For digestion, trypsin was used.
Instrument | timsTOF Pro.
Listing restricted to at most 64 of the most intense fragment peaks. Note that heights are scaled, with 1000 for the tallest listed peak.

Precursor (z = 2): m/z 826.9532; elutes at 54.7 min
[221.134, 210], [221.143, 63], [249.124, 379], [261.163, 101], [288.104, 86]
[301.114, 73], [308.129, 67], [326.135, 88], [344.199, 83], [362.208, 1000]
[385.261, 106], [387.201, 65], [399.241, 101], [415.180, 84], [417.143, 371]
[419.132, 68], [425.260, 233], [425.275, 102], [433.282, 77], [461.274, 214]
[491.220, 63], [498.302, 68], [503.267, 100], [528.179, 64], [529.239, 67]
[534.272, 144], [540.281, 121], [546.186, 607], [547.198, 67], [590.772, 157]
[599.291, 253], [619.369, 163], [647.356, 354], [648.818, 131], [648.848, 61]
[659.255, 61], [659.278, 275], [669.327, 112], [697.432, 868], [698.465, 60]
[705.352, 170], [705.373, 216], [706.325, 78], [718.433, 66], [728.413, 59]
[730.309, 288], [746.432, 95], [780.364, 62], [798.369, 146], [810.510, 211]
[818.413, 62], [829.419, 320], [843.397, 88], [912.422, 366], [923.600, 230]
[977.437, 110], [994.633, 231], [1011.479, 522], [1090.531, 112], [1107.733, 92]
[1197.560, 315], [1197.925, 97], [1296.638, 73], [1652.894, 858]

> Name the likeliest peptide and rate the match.
  (fo)-VC(cam)EEIAIIPSKPLR (confidence 90%)

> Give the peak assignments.
b(2) (288.10) | y(3) (385.26) | b(3) (417.14) | b(4)-H2O (528.18) | b(4) (546.19) | b(5) (659.28) | y(6) (697.43) | b(6) (730.31) | y(7) (810.51) | b(7) (843.40) | y(8) (923.60) | y(9) (994.63) | y(10) (1107.73)